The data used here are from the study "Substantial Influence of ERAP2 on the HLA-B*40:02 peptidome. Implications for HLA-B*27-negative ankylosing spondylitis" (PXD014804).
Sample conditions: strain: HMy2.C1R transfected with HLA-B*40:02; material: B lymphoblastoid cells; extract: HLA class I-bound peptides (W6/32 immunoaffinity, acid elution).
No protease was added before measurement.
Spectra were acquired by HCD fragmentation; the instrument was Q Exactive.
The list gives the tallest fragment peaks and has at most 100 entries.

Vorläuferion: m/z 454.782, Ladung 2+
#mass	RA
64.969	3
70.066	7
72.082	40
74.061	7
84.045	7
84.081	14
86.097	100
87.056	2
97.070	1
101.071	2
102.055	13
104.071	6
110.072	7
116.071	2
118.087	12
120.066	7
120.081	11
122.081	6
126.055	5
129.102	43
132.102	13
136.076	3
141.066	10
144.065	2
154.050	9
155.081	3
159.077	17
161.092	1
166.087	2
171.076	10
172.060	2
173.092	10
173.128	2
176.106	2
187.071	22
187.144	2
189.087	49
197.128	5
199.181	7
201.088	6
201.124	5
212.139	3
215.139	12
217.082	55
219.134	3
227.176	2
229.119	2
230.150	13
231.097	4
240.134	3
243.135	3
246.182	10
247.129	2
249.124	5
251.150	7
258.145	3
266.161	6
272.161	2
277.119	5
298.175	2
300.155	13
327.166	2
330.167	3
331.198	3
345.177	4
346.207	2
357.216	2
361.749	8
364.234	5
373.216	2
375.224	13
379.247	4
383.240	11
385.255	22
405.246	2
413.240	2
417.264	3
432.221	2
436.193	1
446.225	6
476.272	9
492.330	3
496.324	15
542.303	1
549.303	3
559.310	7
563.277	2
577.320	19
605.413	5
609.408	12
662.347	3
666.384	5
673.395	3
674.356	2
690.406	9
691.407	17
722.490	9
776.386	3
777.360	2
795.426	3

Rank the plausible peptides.
GELILHKV
Conf.: 99%
Other possibilities: none

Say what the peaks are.
- 86.097: immonium L/I
- 72.082: immonium V
- 187.071: b2
- 159.077: a2
- 496.324: y4
- 84.081: immonium K-NH3
- 102.055: immonium E
- 300.155: b3
- 118.087: y1
- 609.408: y5
- 383.240: y3
- 246.182: y2
- 722.490: y6
- 361.749: y6++
- 110.072: immonium H
- 84.045: immonium E-H2O
- 364.234: ILH internal
- 379.247: LHK internal
- 492.330: ILHK internal
- 417.264: y7-H2O++
- 272.161: a3
- 413.240: b4
Likely interfering peptide: SEITTKDL (2+, m/z 453.74): y1 132.102, b2 217.082, y2 247.129, b3 330.167, y3 375.224, y4 476.272, y5 577.320, y6 690.406